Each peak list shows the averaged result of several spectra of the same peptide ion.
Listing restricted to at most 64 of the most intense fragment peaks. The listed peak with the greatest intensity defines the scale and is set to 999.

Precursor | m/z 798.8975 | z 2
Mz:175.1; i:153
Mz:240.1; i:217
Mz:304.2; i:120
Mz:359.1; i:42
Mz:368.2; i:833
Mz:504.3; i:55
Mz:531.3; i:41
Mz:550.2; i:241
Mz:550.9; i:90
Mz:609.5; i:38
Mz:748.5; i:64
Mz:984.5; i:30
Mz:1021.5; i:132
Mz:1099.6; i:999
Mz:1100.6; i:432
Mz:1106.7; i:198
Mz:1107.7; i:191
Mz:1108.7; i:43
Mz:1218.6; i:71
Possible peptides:
  QQQLPEGFGAATHGR: 60%
Fragment matches: 175.1 y1 +R, 1099.6 y11, 550.2 y11++, 984.5 y10-H2O, 240.1 b2-NH3, 368.2 b3-NH3, 1100.6 y11 isotope

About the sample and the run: The sample material stems from Zea mays. These are HCD spectra. The fragment scans are low resolution (about ±0.5 m/z).